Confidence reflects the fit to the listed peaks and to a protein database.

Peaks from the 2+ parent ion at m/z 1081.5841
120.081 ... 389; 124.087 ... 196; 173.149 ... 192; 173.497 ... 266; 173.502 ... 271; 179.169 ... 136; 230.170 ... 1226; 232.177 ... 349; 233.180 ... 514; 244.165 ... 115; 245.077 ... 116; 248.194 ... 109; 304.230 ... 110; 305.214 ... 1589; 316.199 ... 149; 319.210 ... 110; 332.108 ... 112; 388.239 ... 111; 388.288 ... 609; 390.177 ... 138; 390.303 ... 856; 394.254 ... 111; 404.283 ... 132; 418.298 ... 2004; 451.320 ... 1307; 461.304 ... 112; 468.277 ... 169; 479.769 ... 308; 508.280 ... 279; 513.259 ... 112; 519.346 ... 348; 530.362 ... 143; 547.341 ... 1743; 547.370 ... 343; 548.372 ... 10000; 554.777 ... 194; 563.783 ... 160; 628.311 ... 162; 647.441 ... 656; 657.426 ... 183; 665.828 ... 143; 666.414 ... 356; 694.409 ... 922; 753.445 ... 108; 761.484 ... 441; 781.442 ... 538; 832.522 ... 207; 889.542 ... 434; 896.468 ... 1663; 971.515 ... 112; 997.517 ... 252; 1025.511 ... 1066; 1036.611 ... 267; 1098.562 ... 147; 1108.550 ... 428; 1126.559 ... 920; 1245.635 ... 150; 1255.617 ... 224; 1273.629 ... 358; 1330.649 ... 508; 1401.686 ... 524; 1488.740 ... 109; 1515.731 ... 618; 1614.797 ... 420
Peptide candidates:
1. [TMTpro]-LEFSDETFGANVPK[TMTpro] - 99%
Formula: C86[13C]14H154N18[15N]4O30 | Calculated monoisotopic mass: 2161.1552 Da | Error: -0.7 ppm | Bond coverage: 13 of 13 | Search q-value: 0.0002 | From protein: Elongation factor G, mitochondrial (Gfm1, Q07803) | Residues: 567-580 | Taxon: Rattus norvegicus | Observed mass: 2161.154 Da | Order not shown by the fragments: none
Annotation:
451.32 → y1+
548.37 → y2+
647.44 → y3+
761.48 → y4+
832.52 → y5+
889.54 → y6+
1036.61 → y7+
418.30 → b1+
547.34 → b2+
694.41 → b3+
781.44 → b4+
896.47 → b5+
1025.51 → b6+
1126.56 → b7+
1273.63 → b8+
1330.65 → b9+
1401.69 → b10+
1515.73 → b11+
1614.80 → b12+
530.36 → y2-H2O+
1108.55 → b7-H2O+
1255.62 → b8-H2O+
390.30 → a1+
519.35 → a2+
666.41 → a3+
753.45 → a4+
997.52 → a6+
1098.56 → a7+
1245.64 → a8+
245.08 → internal DE
332.11 → internal SDE
390.18 → internal FGAN
120.08 → imm(F)
305.21 → whole tag

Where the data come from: Sample organism: Rattus norvegicus. Brain proteomes of two parental rat strains and 29 HXB/BXH recombinant inbred strains were profiled by TMT-based proteomics to map genetic regulation of protein expression. Runs are fractions of pooled TMT-labelled samples, so individual strains are mixed within each run. Conditions of this sample: material: whole brain. Digest: trypsin. Acquisition: HCD on Orbitrap Fusion.